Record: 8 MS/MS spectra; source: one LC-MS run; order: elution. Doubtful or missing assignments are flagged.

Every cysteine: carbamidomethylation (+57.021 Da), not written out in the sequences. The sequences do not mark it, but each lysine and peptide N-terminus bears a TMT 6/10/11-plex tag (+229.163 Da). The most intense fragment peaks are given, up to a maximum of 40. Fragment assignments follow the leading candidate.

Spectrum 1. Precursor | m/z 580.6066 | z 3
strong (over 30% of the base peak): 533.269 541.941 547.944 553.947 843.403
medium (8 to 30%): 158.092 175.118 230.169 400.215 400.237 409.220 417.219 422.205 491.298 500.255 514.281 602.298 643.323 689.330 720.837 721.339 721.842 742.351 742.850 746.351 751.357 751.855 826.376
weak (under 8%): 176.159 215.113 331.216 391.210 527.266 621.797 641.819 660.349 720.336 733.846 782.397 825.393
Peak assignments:
m/z 175.118: y1 +R
m/z 417.219: y4 +GQG
m/z 602.298: y6 +GQ
m/z 689.330: y7 +S
m/z 746.351: y8 +G
m/z 843.403: y9 +P
m/z 422.205: y9++
m/z 500.255: y10++ +R
m/z 621.797: y12++ +NE
m/z 331.216: b1 +T
m/z 158.092: y1-NH3
m/z 215.113: y2-NH3
m/z 825.393: y9-H2O
m/z 826.376: y9-NH3
m/z 400.237: b2-H3PO4
m/z 514.281: b3-H3PO4
m/z 643.323: b4-H3PO4
m/z 400.215: b5-H3PO4++
m/z 641.819: b11-H3PO4++
m/z 547.944: parent-H3PO4+++
m/z 230.169: cleaved tag
Rank 1: TS(+79.97)NERPGSGQGQGR (confidence 95%)
Modified residues: phosphorylation on S2
Order not shown by the fragments: N3-E4, G9-Q10, G11-G13

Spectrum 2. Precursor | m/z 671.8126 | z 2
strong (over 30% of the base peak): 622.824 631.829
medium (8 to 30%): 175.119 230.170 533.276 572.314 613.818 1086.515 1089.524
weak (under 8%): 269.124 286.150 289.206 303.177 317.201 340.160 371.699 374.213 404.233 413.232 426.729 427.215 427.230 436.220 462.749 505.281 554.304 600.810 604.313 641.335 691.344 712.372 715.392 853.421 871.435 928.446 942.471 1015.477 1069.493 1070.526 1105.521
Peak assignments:
m/z 175.119: y1 +R
m/z 303.177: y2 +Q
m/z 374.213: y3 +A
m/z 572.314: y5 +PT
m/z 317.201: b1 +S
m/z 404.233: b2 +S
m/z 533.276: b3 +E
m/z 604.313: b4 +A
m/z 286.150: y2-NH3
m/z 554.304: y5-H2O
m/z 641.335: y6-H3PO4
m/z 712.372: y7-H3PO4
m/z 928.446: y9-H3PO4
m/z 871.435: b7-H3PO4
m/z 942.471: b8-H3PO4
m/z 1070.526: b9-H3PO4
m/z 289.206: a1
m/z 505.281: a3
m/z 622.824: parent-H3PO4++
m/z 230.170: cleaved tag
Rank 1: SSEAS(+79.97)PTAQR (confidence 85%); SSEASPT(+79.97)AQR (confidence 10%)
The doubt is over which residue is modified.
Modified residues: phosphorylation on S5
Order not shown by the fragments: P6-T7

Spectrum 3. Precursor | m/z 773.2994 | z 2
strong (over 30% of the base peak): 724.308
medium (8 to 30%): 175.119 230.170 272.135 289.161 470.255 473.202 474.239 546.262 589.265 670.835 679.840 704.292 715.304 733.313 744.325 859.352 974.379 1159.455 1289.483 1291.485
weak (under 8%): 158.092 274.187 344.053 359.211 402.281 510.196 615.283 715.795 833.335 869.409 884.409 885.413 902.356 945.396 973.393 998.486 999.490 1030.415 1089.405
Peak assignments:
m/z 175.119: y1 +R
m/z 289.161: y2 +N
m/z 546.262: y5 +AGE
m/z 359.211: b1 +E
m/z 474.239: b2 +D
m/z 589.265: b3 +D
m/z 704.292: b4 +D
m/z 833.335: b5 +E
m/z 158.092: y1-NH3
m/z 272.135: y2-NH3
m/z 615.283: y6-H3PO4
m/z 744.325: y7-H3PO4
m/z 859.352: y8-H3PO4
m/z 974.379: y9-H3PO4
m/z 1089.405: y10-H3PO4
m/z 902.356: b6-H3PO4
m/z 973.393: b7-H3PO4
m/z 1030.415: b8-H3PO4
m/z 1159.455: b9-H3PO4
m/z 724.308: parent-H3PO4++
m/z 230.170: cleaved tag
Rank 1: EDDDES(+79.97)AGENR (confidence 99%)
Modified residues: phosphorylation on S6
Order not shown by the fragments: A7-E9

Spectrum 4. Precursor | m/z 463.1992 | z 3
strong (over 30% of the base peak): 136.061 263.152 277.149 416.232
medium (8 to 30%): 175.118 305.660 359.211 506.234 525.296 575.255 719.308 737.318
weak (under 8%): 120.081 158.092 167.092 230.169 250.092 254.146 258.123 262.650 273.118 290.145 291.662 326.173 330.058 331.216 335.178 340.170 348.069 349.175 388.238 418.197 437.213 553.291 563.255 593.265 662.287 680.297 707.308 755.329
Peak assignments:
m/z 175.118: y1 +R
m/z 290.145: y2 +D
m/z 437.213: y3 +F
m/z 359.211: b1 +E
m/z 416.232: b2 +G
m/z 553.291: b3 +H
m/z 277.149: b3++
m/z 305.660: b4++ +G
m/z 349.175: b5++ +S
m/z 158.092: y1-NH3
m/z 273.118: y2-NH3
m/z 506.234: y4-H3PO4
m/z 593.265: y5-H3PO4
m/z 680.297: y6-H3PO4
m/z 737.318: y7-H3PO4
m/z 340.170: b5-H2O++
m/z 331.216: a1
m/z 388.238: a2
m/z 525.296: a3
m/z 120.081: immonium F
m/z 230.169: cleaved tag
Rank 1: EGHGSSS(+79.97)FDR (confidence 80%); EGHGSS(+79.97)SFDR (confidence 15%); EGHGS(+79.97)SSFDR (confidence 5%)
The doubt is over which residue is modified.

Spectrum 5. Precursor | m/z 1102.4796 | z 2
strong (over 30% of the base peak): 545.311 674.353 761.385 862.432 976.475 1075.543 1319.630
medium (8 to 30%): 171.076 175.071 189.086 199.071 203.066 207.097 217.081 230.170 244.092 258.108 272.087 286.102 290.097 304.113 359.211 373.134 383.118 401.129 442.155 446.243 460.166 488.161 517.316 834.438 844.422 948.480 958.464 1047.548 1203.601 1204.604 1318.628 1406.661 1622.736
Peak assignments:
m/z 207.097: y2 +TS
m/z 359.211: b1 +E
m/z 446.243: b2 +S
m/z 545.311: b3 +V
m/z 674.353: b4 +E
m/z 761.385: b5 +S
m/z 862.432: b6 +T
m/z 976.475: b7 +N
m/z 1075.543: b8 +V
m/z 1203.601: b9 +Q
m/z 1318.628: b10 +D
m/z 189.086: y2-H2O
m/z 844.422: b6-H2O
m/z 958.464: b7-H2O
m/z 517.316: a3
m/z 834.438: a6
m/z 948.480: a7
m/z 1047.548: a8
m/z 175.071: SS internal
m/z 199.071: ES-H2O internal
m/z 203.066: DS internal
m/z 217.081: ES internal
m/z 244.092: QD internal
m/z 272.087: DSS-H2O internal
m/z 286.102: SSE-H2O internal
m/z 290.097: DSS internal
m/z 304.113: SSE internal
m/z 230.170: cleaved tag
m/z 1204.604: b9 iso1
m/z 1319.630: b10 iso1
Rank 1: ESVESTNVQDSSESSDSTS (confidence 99%)
Modified residues: only the fixed ones
Order not shown by the fragments: S11-S17, T18-S19

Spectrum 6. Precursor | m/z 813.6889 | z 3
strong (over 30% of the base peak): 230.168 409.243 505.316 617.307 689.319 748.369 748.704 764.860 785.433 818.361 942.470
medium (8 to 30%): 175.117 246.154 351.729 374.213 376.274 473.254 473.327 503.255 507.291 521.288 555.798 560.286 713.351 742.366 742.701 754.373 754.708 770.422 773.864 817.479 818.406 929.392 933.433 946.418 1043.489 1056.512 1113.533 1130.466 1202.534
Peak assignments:
m/z 376.274: y1 +K
m/z 505.316: y2 +E
m/z 351.729: b2++ +KD
m/z 817.479: b3 +D
m/z 409.243: b3++
m/z 521.288: b5++ +SH
m/z 818.406: y5-H3PO4
m/z 933.433: y6-H3PO4
m/z 555.798: b6-H3PO4++
m/z 713.351: b9-H3PO4++
m/z 230.168: cleaved tag
Rank 1: KDDSHS(+79.97)AEDS(+79.97)EDEK (confidence 95%)
Modified residues: phosphorylation on S6 and phosphorylation on S10
Order not shown by the fragments: K1-D2, S4-H5, S6-D12

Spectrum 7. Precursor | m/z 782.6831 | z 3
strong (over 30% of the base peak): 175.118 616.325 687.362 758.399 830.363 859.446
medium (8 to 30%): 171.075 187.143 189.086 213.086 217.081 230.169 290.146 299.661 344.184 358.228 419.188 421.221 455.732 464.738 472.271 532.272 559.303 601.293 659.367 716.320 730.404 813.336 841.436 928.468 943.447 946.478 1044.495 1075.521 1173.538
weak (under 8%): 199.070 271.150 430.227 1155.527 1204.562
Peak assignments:
m/z 175.118: y1 +R
m/z 290.146: y2 +D
m/z 419.188: y3 +E
m/z 532.272: y4 +L
m/z 358.228: b1 +Q
m/z 472.271: b2 +N
m/z 559.303: b3 +S
m/z 616.325: b4 +G
m/z 687.362: b5 +A
m/z 758.399: b6 +A
m/z 859.446: b7 +T
m/z 946.478: b8 +S
m/z 1075.521: b9 +E
m/z 1204.562: b10 +E
m/z 601.293: y5-H3PO4
m/z 716.320: y6-H3PO4
m/z 830.363: y7-H3PO4
m/z 943.447: y8-H3PO4
m/z 1044.495: y9-H3PO4
m/z 1173.538: y10-H3PO4
m/z 841.436: b7-H2O
m/z 928.468: b8-H2O
m/z 659.367: a5
m/z 730.404: a6
m/z 171.075: TS-H2O internal
m/z 189.086: TS internal
m/z 199.070: SE-H2O internal
m/z 217.081: SE internal
m/z 344.184: ETL internal
m/z 230.169: cleaved tag
Rank 1: QNSGAATSEETLNDS(+79.97)LEDR (confidence 99%)
Modified residues: phosphorylation on S15
Order not shown by the fragments: T11-S15

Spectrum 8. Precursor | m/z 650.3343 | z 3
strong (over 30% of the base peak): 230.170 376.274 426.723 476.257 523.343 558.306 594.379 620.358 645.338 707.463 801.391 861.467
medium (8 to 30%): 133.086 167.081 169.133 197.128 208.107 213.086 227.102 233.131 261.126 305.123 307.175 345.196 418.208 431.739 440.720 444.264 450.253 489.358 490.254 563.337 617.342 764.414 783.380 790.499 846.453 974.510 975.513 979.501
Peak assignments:
m/z 376.274: y1 +K
m/z 523.343: y2 +F
m/z 594.379: y3 +A
m/z 707.463: y4 +L
m/z 345.196: b1 +D
m/z 444.264: b2 +V
m/z 558.306: b3 +N
m/z 645.338: b4 +S
m/z 790.499: y5-CH4SO
m/z 801.391: b6-H3PO4
m/z 617.342: a4
m/z 169.133: PV-CO internal
m/z 197.128: PV internal
m/z 233.131: M(+15.99)L-CO internal
m/z 261.126: M(+15.99)L internal
m/z 230.170: cleaved tag
Rank 1: DVNSSS(+79.97)PVM(+15.99)LAFK (confidence 75%); DVNSS(+79.97)SPVM(+15.99)LAFK (confidence 25%)
The doubt is over which residue is modified.

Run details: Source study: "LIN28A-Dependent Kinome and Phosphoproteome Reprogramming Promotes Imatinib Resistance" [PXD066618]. Sample source (organism): Homo sapiens. SP3 cleanup, LysC/trypsin digestion, TMT-11plex labelling with pervanadate-treated pTyr booster channel; SH2-superbinder pTyr enrichment then Ti4+-IMAC pSer/pThr enrichment; high-pH reversed-phase fractionation; nanoLC C18 on a Q Exactive Plus in DDA mode. Experimental condition: material: cells; medium: IMDM with GlutaMAX and 10% fetal bovine serum; extract: pSer/pThr phosphopeptides (Ti4+-IMAC). The digestion used trypsin. Mass spectrometer Q Exactive Plus, fragmentation HCD.